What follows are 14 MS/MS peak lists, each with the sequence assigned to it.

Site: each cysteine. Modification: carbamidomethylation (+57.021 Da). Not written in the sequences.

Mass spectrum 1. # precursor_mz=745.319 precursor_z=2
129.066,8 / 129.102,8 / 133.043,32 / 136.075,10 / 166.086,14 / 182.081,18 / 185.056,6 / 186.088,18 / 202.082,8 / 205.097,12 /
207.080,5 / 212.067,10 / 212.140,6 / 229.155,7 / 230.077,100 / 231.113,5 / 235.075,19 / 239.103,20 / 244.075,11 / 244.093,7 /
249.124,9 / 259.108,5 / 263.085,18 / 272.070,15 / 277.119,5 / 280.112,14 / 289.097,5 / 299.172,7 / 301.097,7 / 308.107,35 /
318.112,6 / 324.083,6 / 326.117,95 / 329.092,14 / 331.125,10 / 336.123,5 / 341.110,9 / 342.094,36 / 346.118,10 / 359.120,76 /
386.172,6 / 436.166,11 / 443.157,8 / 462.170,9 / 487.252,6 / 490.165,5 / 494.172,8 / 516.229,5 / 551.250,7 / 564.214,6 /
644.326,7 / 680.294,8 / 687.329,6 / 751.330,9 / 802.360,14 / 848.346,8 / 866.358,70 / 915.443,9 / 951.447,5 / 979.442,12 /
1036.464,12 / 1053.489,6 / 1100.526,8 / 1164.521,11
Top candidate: M[+15.9949]STKSEADLGQCF [99%]
Explained intensity: 45% | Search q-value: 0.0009 | Protein match: Malate dehydrogenase (CELE_VF13D12L.3, G5EDW8) | Order taken from the database: M1-S2, K4-S5
Explained peaks:
Imm-C(cam)	133.043
y1	166.086
a2	207.080
b2	235.075
int LGQ	299.172
y2-H2O	308.107
b3-H2O	318.112
y2	326.117
b3	336.123
int GQC	346.118
y3-H2O	436.166
b5-CH4SO	487.252
y4-NH3	494.172
b5	551.250
b6	680.294
b7-CH4SO	687.329
b7	751.330
b8-CH4SO	802.360
b8-H2O	848.346
b8	866.358
b9-CH4SO	915.443
a9	951.447
b9	979.442
b10	1036.464
b11-CH4SO	1100.526
b11	1164.521

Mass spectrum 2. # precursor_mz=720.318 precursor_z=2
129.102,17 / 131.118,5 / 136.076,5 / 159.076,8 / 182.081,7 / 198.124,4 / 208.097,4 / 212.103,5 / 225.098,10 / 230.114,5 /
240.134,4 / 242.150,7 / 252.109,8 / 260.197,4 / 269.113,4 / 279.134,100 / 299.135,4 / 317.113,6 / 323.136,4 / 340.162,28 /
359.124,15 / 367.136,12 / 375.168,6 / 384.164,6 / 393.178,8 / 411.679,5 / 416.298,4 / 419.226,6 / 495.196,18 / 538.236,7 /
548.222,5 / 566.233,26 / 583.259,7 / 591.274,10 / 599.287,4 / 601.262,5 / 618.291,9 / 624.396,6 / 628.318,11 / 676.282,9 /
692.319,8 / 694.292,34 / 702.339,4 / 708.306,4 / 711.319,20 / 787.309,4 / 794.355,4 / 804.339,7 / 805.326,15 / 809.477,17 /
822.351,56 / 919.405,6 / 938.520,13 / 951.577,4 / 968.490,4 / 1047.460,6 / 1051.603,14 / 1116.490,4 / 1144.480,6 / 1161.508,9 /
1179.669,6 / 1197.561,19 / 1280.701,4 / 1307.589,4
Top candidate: GGHDQAQQPQNPY [99%]
Explained intensity: 62% | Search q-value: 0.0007 | Order taken from the database: G1-H3
Explained peaks:
Imm-Y	136.076
y1	182.081
int NP	212.103
b3	252.109
y2	279.134
int PQN	340.162
b4	367.136
y3-H2O	375.168
y3	393.178
b8++	411.679
b5	495.196
a6	538.236
b6-H2O	548.222
b6	566.233
y5-NH3	601.262
y5	618.291
b7-H2O	676.282
b7	694.292
prec-H2O++	711.319
a8	794.355
b8-H2O	804.339
b8-NH3	805.326
b8	822.351
b9	919.405
b10	1047.460
b11-NH3	1144.480
b11	1161.508
y11-H2O	1307.589

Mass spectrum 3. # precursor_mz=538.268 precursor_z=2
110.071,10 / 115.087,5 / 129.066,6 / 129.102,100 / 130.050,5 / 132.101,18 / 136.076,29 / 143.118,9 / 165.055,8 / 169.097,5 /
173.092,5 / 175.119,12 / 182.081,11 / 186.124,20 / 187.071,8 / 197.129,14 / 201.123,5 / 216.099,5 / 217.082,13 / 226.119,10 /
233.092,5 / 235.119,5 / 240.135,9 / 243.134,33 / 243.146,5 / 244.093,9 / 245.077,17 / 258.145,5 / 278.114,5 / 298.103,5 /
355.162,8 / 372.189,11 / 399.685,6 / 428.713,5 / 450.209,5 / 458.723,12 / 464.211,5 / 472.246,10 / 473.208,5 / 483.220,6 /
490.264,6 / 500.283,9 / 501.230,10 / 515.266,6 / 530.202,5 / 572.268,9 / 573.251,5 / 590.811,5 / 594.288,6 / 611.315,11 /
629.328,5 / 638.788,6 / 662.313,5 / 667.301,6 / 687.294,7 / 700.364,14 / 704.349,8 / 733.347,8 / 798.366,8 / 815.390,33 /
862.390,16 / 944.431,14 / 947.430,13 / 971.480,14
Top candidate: KNEKEADEL [99%]
Explained intensity: 32% | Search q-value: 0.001 | Protein match: Acyl-CoA dehydrogenase family member 9, mitochondrial (acdh-13, H2KYN3) | Order taken from the database: none
Explained peaks:
y1	132.101
b2-NH3	226.119
y2-H2O	243.134
b2	243.146
b3-NH3	355.162
b3	372.189
b7-NH3++	399.685
b8-NH3++	464.211
b4	500.283
int NEKE	501.230
b5-H2O	611.315
b5	629.328
b6	700.364
y6	704.349
b7-NH3	798.366
b7	815.390
b8	944.431
y8	947.430

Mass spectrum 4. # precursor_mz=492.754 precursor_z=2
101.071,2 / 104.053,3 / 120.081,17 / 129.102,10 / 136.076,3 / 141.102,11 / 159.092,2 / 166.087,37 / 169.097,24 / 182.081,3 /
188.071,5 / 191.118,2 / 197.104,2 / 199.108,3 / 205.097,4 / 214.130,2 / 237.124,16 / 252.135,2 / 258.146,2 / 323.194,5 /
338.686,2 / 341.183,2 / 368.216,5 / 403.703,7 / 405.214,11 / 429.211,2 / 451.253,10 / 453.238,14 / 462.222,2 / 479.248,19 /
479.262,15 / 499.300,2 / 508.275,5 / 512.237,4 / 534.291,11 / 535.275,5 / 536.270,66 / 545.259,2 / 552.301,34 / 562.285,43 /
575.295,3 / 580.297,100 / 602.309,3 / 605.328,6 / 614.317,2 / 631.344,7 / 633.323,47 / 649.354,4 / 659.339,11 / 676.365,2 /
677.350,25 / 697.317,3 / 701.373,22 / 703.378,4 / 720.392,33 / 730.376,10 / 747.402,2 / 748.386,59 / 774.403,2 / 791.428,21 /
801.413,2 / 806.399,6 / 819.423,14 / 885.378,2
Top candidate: RGHQTPAAF [99%]
Explained intensity: 64% | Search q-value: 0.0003 | Protein match: Putative aminopeptidase W07G4.4 (lap-2, Q27245) | Order taken from the database: R1-G2, H3-Q4
Explained peaks:
Imm-Q	101.071
Imm-F	120.081
int PA-CO	141.102
y1	166.087
int PA	169.097
b2-NH3	197.104
int TP	199.108
b2	214.130
y2	237.124
a3	323.194
int TPAA	341.183
y4	405.214
a4	451.253
b4-NH3	462.222
b4	479.248
a5	552.301
b5-H2O	562.285
b5	580.297
a6	649.354
b6-H2O	659.339
b6	677.350
a7	720.392
b7-H2O	730.376
b7	748.386
a8	791.428
b8-H2O	801.413
b8	819.423

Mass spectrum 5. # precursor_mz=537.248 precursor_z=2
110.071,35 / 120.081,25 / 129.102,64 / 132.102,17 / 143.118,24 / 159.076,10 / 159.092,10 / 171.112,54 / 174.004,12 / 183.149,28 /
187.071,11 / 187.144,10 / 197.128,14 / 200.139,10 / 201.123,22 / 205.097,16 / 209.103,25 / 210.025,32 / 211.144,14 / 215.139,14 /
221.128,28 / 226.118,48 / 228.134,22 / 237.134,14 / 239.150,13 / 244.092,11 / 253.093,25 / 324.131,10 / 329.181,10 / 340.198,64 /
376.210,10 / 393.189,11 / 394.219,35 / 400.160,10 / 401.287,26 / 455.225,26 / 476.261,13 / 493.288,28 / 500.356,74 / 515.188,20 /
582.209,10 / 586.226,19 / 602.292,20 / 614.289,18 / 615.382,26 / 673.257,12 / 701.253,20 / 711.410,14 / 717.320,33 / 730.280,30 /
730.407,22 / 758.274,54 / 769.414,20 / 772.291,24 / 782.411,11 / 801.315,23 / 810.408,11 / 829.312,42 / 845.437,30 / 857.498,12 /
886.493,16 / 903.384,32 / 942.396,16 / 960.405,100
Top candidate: LGGEDFDHAL [99%]
Explained intensity: 34% | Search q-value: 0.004 | Protein match: Heat shock protein hsp-6 (hsp-6, P11141) | Order taken from the database: H8-A9
Explained peaks:
Imm-H	110.071
Imm-F	120.081
y1	132.102
a2	143.118
b2	171.112
a3	200.139
b3	228.134
int GGE	244.092
int DHA	324.131
y3	340.198
int FDH	400.160
y4	455.225
int DFDH	515.188
y5	602.292
y6	717.320
y8	903.384
b9	942.396
y9	960.405

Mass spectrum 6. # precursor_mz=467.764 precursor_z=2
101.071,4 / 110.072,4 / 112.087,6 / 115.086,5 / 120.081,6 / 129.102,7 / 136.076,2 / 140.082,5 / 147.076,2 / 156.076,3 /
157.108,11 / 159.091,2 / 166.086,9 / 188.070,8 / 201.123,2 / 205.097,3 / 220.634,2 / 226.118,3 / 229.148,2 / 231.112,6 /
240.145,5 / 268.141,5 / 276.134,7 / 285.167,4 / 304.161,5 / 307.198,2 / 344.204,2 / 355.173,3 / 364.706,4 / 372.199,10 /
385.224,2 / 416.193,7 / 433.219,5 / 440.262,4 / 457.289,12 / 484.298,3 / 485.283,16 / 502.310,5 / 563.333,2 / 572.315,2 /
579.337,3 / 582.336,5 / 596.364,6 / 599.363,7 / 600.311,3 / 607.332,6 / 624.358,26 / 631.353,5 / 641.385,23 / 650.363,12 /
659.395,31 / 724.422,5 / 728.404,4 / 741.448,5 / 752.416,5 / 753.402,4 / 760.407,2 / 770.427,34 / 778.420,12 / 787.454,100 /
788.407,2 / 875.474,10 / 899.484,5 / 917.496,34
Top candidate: RQSIRQF [99%]
Explained intensity: 32% | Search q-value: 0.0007 | Protein match: Isovaleryl-CoA dehydrogenase, mitochondrial (ivd-1, G5EEH6) | Order taken from the database: none
Explained peaks:
Imm-Q	101.071
Imm-R-NH3	112.087
Imm-F	120.081
y1	166.086
b2-NH3	268.141
y2-H2O	276.134
b2	285.167
a3	344.204
b3-NH3	355.173
b3	372.199
b6++	385.224
y3-NH3	433.219
a4	457.289
b4	485.283
y4	563.333
b5-NH3	624.358
b5	641.385
y5	650.363
b6-NH3	752.416
y6-H2O	760.407
y6	778.420

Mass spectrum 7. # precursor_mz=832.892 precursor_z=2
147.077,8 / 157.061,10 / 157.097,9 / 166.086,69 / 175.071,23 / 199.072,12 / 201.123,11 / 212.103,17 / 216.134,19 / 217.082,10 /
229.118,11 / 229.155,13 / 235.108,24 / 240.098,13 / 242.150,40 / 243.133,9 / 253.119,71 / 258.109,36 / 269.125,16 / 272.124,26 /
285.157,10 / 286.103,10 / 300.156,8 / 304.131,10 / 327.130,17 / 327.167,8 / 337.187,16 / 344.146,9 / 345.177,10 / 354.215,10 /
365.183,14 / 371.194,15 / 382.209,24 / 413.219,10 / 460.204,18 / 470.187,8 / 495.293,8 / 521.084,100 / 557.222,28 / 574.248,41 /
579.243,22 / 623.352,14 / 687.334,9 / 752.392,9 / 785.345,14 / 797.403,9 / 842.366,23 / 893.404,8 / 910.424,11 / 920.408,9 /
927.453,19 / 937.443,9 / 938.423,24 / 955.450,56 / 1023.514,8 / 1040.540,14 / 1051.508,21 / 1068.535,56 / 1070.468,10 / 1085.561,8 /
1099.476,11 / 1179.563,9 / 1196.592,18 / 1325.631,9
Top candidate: SKEDNPNGLLQESSF [99%]
Explained intensity: 70% | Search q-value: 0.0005 | Protein match: KRR1 small subunit processome component (krr-1, O16311) | Order taken from the database: S1-K2, P6-N7
Explained peaks:
int SS-CO	147.077
int SS-H2O	157.061
y1	166.086
int SS	175.071
int ES-H2O	199.072
int NP	212.103
b2	216.134
int ES	217.082
y2-H2O	235.108
int QE-H2O	240.098
int LQ	242.150
y2	253.119
int QE	258.109
int PNG	269.125
int NGL	285.157
int DNP	327.130
b3-H2O	327.167
b3	345.177
int LQE	371.194
int PNGL	382.209
b4	460.204
int PNGLL	495.293
b5-NH3	557.222
b5	574.248
y5-H2O	579.243
int PNGLLQ	623.352
b7	785.345
b8	842.366
a9	927.453
b9-H2O	937.443
b9-NH3	938.423
b9	955.450
a10	1040.540
b10-NH3	1051.508
b10	1068.535
b11-NH3	1179.563
b11	1196.592
b12	1325.631

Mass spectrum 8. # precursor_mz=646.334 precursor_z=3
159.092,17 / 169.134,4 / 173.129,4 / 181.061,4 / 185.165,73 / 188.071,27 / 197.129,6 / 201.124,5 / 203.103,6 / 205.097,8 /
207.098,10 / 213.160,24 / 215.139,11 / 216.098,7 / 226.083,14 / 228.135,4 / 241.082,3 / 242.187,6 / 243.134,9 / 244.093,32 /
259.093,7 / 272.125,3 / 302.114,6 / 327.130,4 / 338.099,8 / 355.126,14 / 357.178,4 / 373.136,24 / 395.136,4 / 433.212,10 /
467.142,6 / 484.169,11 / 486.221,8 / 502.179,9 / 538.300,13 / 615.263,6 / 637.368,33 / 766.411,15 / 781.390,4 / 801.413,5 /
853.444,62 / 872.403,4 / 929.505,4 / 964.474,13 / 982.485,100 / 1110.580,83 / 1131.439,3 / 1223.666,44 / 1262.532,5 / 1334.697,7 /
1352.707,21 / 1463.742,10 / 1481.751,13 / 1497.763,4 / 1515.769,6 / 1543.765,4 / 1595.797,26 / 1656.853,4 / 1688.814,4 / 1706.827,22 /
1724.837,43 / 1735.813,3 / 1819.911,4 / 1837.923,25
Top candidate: VLENEELKESEVRSLY [99%]
Explained intensity: 80% | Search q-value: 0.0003 | Protein match: Vitellogenin-2 (vit-2, P05690) | Order taken from the database: R13-Y16
Explained peaks:
int SL-CO	173.129
a2	185.165
int SL	201.124
b2	213.160
int LE-CO	215.139
int EN-CO	216.098
int EN-H2O	226.083
int EE-H2O	241.082
int LK	242.187
int LE	243.134
int EN	244.093
int EE	259.093
int ENE-H2O	355.126
int LEN	357.178
int ENE	373.136
int LENE	486.221
int ENEE	502.179
y4	538.300
y5	637.368
y6	766.411
y7	853.444
y8-H2O	964.474
y8	982.485
y9	1110.580
y10	1223.666
y11-H2O	1334.697
y11	1352.707
y12-H2O	1463.742
y12	1481.751
y13	1595.797
y14-H2O	1706.827
y14	1724.837
y15-H2O	1819.911
y15	1837.923

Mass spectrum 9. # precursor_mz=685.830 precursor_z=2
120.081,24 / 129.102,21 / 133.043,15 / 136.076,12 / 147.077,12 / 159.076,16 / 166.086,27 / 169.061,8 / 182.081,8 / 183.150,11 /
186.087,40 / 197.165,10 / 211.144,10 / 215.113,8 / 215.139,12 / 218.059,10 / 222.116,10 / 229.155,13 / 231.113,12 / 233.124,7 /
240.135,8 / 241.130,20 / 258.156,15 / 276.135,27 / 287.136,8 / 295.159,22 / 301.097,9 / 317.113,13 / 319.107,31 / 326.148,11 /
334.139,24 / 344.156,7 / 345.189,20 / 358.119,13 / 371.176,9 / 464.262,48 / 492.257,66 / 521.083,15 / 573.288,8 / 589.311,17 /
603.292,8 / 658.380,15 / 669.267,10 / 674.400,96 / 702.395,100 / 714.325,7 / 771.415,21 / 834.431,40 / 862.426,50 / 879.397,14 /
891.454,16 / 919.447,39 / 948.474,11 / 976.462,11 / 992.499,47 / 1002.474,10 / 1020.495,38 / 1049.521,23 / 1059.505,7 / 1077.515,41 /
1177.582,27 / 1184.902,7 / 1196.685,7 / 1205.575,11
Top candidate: TRSFPICGTGQF [99%]
Explained intensity: 76% | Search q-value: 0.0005 | Protein match: Peroxidase skpo-1 (skpo-1, Q20616) | Order taken from the database: T1-R2
Explained peaks:
Imm-F	120.081
Imm-C(cam)	133.043
int GT	159.076
y1	166.086
int PI-CO	183.150
int GQ	186.087
int PI	211.144
int CG	218.059
b2-NH3	241.130
b2	258.156
y2-H2O	276.135
int TGQ	287.136
int CGT-H2O	301.097
int CGT	319.107
y3-NH3	334.139
int GTGQ	344.156
b3	345.189
int PIC	371.176
a4	464.262
b4	492.257
b5	589.311
b11++	603.292
y6	669.267
a6	674.400
b6	702.395
a7	834.431
b7	862.426
y8	879.397
a8	891.454
b8	919.447
a9	992.499
b9	1020.495
a10	1049.521
b10-H2O	1059.505
b10	1077.515
a11	1177.582
b11	1205.575

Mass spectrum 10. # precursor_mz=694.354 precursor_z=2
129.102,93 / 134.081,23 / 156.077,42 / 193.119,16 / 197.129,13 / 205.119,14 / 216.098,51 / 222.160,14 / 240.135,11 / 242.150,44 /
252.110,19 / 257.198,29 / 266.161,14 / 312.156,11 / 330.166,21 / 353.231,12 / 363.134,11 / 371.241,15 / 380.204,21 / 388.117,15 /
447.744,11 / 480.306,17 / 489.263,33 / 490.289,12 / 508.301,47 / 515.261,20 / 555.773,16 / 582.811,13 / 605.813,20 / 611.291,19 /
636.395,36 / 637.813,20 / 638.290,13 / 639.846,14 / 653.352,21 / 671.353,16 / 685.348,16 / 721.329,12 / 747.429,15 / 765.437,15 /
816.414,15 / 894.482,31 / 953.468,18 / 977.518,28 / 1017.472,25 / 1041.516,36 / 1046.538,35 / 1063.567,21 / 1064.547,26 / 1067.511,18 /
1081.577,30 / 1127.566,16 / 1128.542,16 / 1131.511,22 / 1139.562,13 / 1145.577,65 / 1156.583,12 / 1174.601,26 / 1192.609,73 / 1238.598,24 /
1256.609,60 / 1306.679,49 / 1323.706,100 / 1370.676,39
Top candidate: KKNHKEEM[+15.9949]SQL [99%]
Explained intensity: 44% | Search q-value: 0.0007 | Protein match: Keratin, type I cytoskeletal 9 (KRT9, P35527) | Order taken from the database: none
Explained peaks:
y2-H2O	242.150
b2	257.198
y3-NH3	330.166
b3-H2O	353.231
int M[+15.9949]SQ	363.134
b3	371.241
int KNH	380.204
b7++	447.744
a4	480.306
b4-H2O	490.289
b4	508.301
b9-H2O++	555.773
b5	636.395
prec-H2O++	685.348
b6-H2O	747.429
b6	765.437
y7-CH4SO	816.414
b7	894.482
y8-CH4SO	953.468
b8-CH4SO	977.518
y8	1017.472
b8	1041.516
b9-CH4SO	1064.547
y9-CH4SO	1067.511
b9	1128.542
y9	1131.511
b10-CH4SO	1192.609
b10-H2O	1238.598
b10	1256.609

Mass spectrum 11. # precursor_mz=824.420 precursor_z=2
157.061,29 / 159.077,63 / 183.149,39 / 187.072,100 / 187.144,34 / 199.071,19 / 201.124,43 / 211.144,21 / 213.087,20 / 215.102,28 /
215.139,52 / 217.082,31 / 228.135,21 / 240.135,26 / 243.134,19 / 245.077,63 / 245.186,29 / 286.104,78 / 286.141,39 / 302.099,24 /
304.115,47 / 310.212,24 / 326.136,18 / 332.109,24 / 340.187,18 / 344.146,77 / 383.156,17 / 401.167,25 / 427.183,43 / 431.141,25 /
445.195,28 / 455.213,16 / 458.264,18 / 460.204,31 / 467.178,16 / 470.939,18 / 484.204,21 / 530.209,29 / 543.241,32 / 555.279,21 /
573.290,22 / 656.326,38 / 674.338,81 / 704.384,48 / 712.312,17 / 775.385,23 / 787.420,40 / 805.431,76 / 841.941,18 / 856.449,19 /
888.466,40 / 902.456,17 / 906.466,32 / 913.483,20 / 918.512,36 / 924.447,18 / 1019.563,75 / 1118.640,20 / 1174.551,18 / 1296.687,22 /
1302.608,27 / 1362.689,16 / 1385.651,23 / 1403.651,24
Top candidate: GEVDEVTITKDDTLL [99%]
Explained intensity: 43% | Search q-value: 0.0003 | Order taken from the database: G1-E2, K10-D12
Explained peaks:
a2	159.077
b2	187.072
y2	245.186
b3	286.141
int EVD-H2O	326.136
int DDT	332.109
int EVD	344.146
b4-H2O	383.156
b4	401.167
int DEVT	445.195
int ITKD	458.264
int TKDD	460.204
b5	530.209
y6	704.384
b7-H2O	712.312
y7-H2O	787.420
y7	805.431
y8	918.512
y9	1019.563
y10	1118.640
b12	1302.608
y12	1362.689
b13-H2O	1385.651
b13	1403.651

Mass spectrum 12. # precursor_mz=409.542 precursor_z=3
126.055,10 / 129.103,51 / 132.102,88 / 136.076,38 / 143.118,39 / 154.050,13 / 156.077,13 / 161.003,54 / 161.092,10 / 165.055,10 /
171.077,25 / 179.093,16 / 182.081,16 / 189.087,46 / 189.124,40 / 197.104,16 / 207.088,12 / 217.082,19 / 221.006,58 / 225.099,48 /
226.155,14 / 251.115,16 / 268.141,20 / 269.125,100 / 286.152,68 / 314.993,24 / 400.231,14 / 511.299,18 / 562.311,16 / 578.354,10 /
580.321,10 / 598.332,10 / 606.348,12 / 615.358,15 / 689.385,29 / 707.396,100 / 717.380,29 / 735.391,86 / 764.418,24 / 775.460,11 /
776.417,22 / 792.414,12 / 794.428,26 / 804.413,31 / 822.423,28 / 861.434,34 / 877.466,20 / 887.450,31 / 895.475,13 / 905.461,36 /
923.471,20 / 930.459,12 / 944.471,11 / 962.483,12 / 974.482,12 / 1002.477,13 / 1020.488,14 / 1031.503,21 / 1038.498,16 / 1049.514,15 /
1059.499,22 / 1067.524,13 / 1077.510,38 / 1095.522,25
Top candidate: ERPKSHSTDGL [99%]
Explained intensity: 48% | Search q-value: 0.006 | Protein match: Probable citrate synthase, mitochondrial (cts-1, P34575) | Order taken from the database: E1-R2, P3-K4
Explained peaks:
y1	132.102
y2	189.124
b2-H2O	268.141
b2-NH3	269.125
b2	286.152
b4	511.299
b5-H2O	580.321
b5	598.332
a6	707.396
b6-H2O	717.380
b6	735.391
a7	794.428
b7-H2O	804.413
b7	822.423
a8	895.475
b8-H2O	905.461
b8	923.471
b9-H2O	1020.488
b9	1038.498
a10	1067.524
b10-H2O	1077.510
b10	1095.522

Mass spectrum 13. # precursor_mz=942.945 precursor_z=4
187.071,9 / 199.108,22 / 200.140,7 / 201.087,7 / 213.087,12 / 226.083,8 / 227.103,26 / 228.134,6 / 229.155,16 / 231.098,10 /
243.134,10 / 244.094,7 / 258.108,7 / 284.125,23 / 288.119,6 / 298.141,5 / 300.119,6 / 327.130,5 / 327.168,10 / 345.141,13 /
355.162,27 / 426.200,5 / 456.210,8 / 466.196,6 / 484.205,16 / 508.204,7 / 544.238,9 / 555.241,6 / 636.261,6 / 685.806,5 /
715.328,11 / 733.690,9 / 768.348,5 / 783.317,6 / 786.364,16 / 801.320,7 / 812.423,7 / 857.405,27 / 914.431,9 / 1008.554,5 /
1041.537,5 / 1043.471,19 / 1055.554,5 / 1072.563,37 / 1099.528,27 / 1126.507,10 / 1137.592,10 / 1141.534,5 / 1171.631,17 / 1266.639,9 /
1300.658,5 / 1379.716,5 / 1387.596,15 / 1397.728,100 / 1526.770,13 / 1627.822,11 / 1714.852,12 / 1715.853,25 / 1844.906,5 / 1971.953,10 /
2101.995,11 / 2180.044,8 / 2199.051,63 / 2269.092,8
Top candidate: GDQKDELAGETENIAPEGAESTEPEVPREKTAEEL [90%]
Explained intensity: 71% | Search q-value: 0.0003 | Protein match: Hyaluronan/mRNA-binding protein domain-containing protein (vig-1, H2KYR1) | Order taken from the database: G1-D5, E6-L7, T11-N13, P16-E17, G18-E20, P24-E25, P27-L35
Explained peaks:
int GE	187.071
int PE-CO	199.108
int NI-CO	200.140
int AE	201.087
int ET-H2O	213.087
int PE	227.103
int NI	228.134
int ET	231.098
y2-H2O	243.134
int DQ	244.094
int AGE	258.108
int PEG	284.125
int GET	288.119
int APE	298.141
int TEN-H2O	327.130
int TEN	345.141
int APEG	355.162
int PEGAE	484.205
b5	544.238
b7-H2O	768.348
b7	786.364
b8	857.405
b9	914.431
b10	1043.471
y9	1072.563
y20++	1099.528
b11-H2O	1126.507
y10	1171.631
y12-H2O	1379.716
b13	1387.596
y12	1397.728
y13	1526.770
y14	1627.822
y15	1714.852
y15 iso1	1715.853
y18	1971.953
y20-H2O	2180.044
y21	2269.092

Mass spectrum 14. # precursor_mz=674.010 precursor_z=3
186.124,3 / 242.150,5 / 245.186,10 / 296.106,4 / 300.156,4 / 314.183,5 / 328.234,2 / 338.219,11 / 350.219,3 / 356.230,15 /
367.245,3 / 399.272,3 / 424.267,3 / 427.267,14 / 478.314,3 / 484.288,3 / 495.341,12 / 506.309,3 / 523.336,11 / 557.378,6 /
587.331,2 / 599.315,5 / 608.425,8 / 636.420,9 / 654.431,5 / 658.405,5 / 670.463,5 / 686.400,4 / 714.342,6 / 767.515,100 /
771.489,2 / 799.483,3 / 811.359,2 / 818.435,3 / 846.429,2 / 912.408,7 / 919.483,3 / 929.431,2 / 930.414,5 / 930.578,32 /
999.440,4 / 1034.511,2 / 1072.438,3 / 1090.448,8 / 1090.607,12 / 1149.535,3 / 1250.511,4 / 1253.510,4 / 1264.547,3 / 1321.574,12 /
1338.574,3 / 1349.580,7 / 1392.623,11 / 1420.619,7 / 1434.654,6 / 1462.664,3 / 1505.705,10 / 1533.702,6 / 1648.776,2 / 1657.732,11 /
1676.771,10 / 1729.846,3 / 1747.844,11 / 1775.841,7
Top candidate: GGKLAGDDDTCYPIRGVIL [99%]
Explained intensity: 66% | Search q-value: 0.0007 | Protein match: D-aspartate oxidase 2 (ddo-2, Q19564) | Order taken from the database: G1-L4, D9-T10, R15-G16
Explained peaks:
int GK	186.124
int LAG	242.150
y2	245.186
a4	328.234
b4-H2O	338.219
b4	356.230
int PIR	367.245
a5	399.272
int PIRG	424.267
b5	427.267
b6	484.288
int PIRGV	523.336
y5	557.378
y10-H2O++	587.331
b7	599.315
int PIRGVI	636.420
y6	670.463
b8	714.342
y7	767.515
b9-H2O	811.359
b10-H2O	912.408
b10	930.414
y8	930.578
b11-H2O	1072.438
b11	1090.448
y9	1090.607
b12	1253.510
a16	1648.776
b16	1676.771
a17	1747.844
b17	1775.841

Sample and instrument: The sample comes from Caenorhabditis elegans. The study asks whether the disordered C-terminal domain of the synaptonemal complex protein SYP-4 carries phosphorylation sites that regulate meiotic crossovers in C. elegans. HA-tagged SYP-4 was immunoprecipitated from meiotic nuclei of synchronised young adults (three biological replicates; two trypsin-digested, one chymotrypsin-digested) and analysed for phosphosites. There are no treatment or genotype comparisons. Digest: chymotrypsin.